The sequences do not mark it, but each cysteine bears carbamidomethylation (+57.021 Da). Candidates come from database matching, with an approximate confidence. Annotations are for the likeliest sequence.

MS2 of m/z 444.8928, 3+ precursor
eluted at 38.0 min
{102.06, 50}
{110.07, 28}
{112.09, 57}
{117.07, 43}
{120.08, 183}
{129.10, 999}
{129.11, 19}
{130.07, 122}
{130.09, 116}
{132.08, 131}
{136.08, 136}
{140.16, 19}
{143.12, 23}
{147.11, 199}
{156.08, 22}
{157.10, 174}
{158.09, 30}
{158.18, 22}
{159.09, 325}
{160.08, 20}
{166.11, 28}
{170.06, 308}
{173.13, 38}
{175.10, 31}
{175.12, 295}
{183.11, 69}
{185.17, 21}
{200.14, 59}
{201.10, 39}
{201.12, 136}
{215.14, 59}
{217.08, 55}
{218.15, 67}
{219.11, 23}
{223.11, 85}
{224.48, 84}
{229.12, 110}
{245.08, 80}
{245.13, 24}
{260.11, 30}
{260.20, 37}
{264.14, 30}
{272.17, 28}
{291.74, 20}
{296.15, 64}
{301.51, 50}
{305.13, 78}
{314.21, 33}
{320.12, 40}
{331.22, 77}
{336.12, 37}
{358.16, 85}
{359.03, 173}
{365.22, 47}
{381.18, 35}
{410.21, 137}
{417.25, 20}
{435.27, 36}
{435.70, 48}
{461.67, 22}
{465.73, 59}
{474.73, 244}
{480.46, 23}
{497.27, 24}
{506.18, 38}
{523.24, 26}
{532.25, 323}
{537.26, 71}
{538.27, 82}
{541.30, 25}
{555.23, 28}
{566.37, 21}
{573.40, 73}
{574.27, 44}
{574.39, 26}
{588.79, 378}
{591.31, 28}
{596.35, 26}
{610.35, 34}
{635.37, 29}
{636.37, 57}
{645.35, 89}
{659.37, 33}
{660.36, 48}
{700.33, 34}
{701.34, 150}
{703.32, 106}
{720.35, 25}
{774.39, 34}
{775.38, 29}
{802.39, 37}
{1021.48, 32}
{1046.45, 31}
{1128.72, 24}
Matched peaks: 175.12 (y1 +R); 331.22 (y2 +R); 166.11 (y2^2); 591.31 (y4 +ME); 296.15 (y4^2); 720.35 (y5 +E); 410.21 (y6^2 +V); 474.73 (y7^2 +E); 532.25 (y8^2 +D); 588.79 (y9^2 +L); 157.10 (b2 +GV); 158.09 (y1-NH3); 574.27 (y4-NH3); 703.32 (y5-NH3); 802.39 (y6-NH3); 465.73 (y7-H2O^2); 1046.45 (y8-NH3); 523.24 (y8-H2O^2); 129.10 (a2); 358.16 (int(LDE)); 102.06 (immonium E); 112.09 (immonium R-NH3)
Putative peptide: GVLDEVEMERR (0.99)
Modified residues: none
Molecular formula: C54H93N17O20S
Calculated mass: 1331.6503 Da
Intensity explained: 42%
Taxon: Streptomyces peucetius

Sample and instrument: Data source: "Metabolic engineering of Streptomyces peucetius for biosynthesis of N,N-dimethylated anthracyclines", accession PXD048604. The sample originates from Streptomyces peucetius subsp. caesius. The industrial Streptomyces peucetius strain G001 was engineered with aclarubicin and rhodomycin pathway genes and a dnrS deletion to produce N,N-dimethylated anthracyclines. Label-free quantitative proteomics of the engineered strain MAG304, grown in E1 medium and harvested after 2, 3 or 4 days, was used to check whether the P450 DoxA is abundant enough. Digestion: trypsin. Instrument: Q Exactive HF (fragmentation by HCD).